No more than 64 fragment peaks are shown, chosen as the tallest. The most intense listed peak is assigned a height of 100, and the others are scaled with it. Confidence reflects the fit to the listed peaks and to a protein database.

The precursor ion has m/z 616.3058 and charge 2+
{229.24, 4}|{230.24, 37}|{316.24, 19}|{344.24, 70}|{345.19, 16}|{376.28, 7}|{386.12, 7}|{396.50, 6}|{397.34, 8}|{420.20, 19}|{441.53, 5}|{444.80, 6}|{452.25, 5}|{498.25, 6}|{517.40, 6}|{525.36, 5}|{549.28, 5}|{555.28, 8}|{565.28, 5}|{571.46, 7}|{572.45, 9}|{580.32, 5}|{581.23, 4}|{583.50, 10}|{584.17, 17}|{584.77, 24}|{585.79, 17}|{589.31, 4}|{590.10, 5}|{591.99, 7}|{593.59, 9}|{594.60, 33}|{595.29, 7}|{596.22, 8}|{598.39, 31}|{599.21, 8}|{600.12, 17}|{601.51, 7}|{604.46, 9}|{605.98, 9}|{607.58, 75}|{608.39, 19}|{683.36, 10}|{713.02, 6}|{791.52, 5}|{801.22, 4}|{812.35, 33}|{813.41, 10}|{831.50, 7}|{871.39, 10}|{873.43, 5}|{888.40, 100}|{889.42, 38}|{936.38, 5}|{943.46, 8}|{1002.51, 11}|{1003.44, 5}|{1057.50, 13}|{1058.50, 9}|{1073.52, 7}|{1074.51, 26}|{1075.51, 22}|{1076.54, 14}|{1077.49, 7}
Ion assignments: y3 at 420.20, y4 at 549.28, y8 at 888.40, y8 2+ at 444.80, b1 at 344.24, b3 at 498.25, b4 at 555.28, b5 at 683.36, b6 at 812.35, b7 at 943.46, b8 at 1057.50, y8-NH3 at 871.39, a1 at 316.24, precursor-H2O 2+ at 607.58, b6 M+1 at 813.41, y8 M+1 at 889.42, b8 M+1 at 1058.50
Shortlist:
1. [TMT6plex]-NPGGQEMNR (prob. 99%)
Mods: a TMT 6/10/11-plex tag on the N-terminus | Chemical formula: C46[13C]4H83N16[15N]O17S | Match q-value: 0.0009 | Taxon: Homo sapiens | Observed mass: 1230.597 Da | Order not fixed by the main ion series: P2-G3

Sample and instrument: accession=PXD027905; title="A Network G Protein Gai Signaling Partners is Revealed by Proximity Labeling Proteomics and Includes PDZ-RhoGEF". Organism: Homo sapiens. The study used BioID2 proximity labeling in intact cells to find proteins that selectively interact with the GTP-bound (active) form of Gαi1. Biotinylated proteins from cells expressing BioID2-tagged Gαi1 constructs, including a constitutively active mutant, were compared by TMT 10-plex quantitative proteomics. All conditions are multiplexed in one pooled, fractionated sample. Enzyme used for proteolysis: trypsin. Run on Orbitrap Fusion, fragmented with CID. Low-resolution MS/MS; allow 0.5 m/z on fragment masses.